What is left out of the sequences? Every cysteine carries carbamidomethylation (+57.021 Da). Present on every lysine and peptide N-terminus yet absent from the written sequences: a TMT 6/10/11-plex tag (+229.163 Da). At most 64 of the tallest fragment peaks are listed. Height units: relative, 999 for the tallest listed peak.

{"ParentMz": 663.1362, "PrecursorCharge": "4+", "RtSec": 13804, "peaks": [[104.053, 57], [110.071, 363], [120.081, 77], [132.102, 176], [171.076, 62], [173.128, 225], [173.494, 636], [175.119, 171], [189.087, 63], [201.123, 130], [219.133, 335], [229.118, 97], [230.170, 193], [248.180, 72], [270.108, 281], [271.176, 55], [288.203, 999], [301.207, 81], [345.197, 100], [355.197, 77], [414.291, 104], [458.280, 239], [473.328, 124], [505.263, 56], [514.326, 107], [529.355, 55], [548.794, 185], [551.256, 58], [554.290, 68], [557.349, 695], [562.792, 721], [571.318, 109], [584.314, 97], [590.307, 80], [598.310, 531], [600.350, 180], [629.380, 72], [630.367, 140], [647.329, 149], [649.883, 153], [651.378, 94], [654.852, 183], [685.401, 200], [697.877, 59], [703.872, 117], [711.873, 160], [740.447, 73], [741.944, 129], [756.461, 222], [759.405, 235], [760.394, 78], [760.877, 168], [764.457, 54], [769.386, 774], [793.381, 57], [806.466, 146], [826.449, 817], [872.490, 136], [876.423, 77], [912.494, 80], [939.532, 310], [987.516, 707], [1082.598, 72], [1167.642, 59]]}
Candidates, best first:
1) DIVPGDIVEIAVGDKVPADIR	99%
PTMs: only the fixed ones
Elemental formula: C113[13C]8H203N27[15N]2O36
Calculated mass: 2648.5155 Da
Error: +0.1 ppm
Backbone bonds with an ion: 14 of 20
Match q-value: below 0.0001
Measured neutral mass: 2648.516 Da
Explained peaks:
| m/z | ion |
|---|---|
| 175.119 | y1+ |
| 230.170 | cleaved tag |
| 270.108 | int. PGD |
| 271.176 | y2-NH3+ |
| 288.203 | y2+ |
| 345.197 | b1+ |
| 458.280 | b2+ |
| 514.326 | y7++ |
| 529.355 | a3+ |
| 554.290 | y5-NH3+ |
| 557.349 | b3+ |
| 571.318 | y5+ |
| 600.350 | y9++ |
| 629.380 | int. VGDK |
| 649.883 | y10++ |
| 685.401 | y11++ |
| 741.944 | y12++ |
| 806.466 | y13++ |
| 826.449 | b6+ |
| 939.532 | b7+ |
| 1167.642 | b9+ |
Probably co-isolated: AISEELDHALNDMTSI, charge 3, m/z 663.33; its peaks: y1+ 132.102, y2+ 219.133, b2+ 414.291, b4+ 630.367, b5+ 759.405, b6+ 872.490, b7+ 987.516

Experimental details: The sample was taken from Sus scrofa domesticus. Sample details: strain: Large White; material: myocardial tissue. Protein digestion was performed with trypsin. Note that the data were acquired on Orbitrap Fusion with HCD fragmentation.